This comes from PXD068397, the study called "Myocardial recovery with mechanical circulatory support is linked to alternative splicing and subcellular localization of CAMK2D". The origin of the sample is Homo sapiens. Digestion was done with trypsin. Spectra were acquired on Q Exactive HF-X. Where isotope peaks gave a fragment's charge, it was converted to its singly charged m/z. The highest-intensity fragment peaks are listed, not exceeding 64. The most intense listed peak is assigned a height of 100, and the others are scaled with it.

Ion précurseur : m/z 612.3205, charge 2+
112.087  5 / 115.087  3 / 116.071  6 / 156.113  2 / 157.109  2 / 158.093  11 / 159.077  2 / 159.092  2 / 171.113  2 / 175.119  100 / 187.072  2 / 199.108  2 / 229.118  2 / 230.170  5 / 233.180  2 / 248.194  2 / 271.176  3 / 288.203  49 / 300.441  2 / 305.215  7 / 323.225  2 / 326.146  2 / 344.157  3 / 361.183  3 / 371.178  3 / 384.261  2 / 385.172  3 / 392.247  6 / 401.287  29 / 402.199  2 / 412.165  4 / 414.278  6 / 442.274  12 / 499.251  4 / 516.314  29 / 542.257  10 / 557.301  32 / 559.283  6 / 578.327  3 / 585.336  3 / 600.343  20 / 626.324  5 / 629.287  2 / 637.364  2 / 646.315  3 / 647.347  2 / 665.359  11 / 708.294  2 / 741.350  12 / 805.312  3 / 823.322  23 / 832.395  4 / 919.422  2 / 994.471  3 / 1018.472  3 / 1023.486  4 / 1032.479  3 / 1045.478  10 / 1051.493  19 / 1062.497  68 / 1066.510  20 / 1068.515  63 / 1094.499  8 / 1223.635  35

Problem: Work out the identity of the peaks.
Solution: imm(R-NH3) = 112.087; y1-H2O = 157.109; y1-NH3 = 158.093; imm(W) = 159.092; y1 = 175.119; cleaved tag = 305.215; y3-NH3 = 344.157; y3 = 361.183; int(PTGE) = 385.172; b1 = 392.247; y5-NH3 = 542.257; y5 = 559.283; b2 = 578.327; y6-NH3 = 629.287; a3 = 637.364; y6 = 646.315; b3-H2O = 647.347; b3 = 665.359; y7 = 832.395; parent = 1223.635

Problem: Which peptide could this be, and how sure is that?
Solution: [TMTpro]-SWSPTGER
Match probability: 0.99

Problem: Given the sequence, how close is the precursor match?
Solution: Calculation gives m/z 612.3206, hence an error of -0.2 ppm.